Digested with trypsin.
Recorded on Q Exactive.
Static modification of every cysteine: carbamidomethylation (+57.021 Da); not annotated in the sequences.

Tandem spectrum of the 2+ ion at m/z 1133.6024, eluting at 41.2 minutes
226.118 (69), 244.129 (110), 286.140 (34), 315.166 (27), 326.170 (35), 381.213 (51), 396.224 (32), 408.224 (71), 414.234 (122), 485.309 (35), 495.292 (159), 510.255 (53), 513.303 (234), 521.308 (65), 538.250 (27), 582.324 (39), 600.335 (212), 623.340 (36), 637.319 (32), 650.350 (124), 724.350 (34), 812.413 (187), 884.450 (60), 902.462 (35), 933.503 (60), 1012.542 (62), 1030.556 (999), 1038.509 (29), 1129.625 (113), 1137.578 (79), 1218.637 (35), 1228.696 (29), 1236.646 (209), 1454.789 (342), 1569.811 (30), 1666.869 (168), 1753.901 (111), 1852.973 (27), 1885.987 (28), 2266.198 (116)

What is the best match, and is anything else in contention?
VADKVSPDPEVVPPNVLEYAK
Estimated confidence: 0.99

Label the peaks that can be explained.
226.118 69 unassigned
244.129 110 internal-DK
286.140 34 b3
315.166 27 internal-ADK
326.170 35 internal-PEV
381.213 51 y3
396.224 32 b4-H2O
408.224 71 internal-VPPN
414.234 122 b4
485.309 35 a5
495.292 159 b5-H2O
510.255 53 y4
513.303 234 b5
521.308 65 internal-PPNVL
538.250 27 internal-PDPEV
582.324 39 b6-H2O
600.335 212 b6
623.340 36 y5
637.319 32 internal-PDPEVV
650.350 124 internal-PPNVLE
724.350 34 unassigned
812.413 187 b8
884.450 60 unassigned
902.462 35 unassigned
933.503 60 y8
1012.542 62 y9-H2O
1030.556 999 y9
1038.509 29 b10
1129.625 113 y10
1137.578 79 b11
1218.637 35 b12-H2O
1228.696 29 y11
1236.646 209 b12
1454.789 342 y13
1569.811 30 y14
1666.869 168 y15
1753.901 111 y16
1852.973 27 y17
1885.987 28 b18
2266.198 116 p

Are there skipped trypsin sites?
1 left uncut: after K4.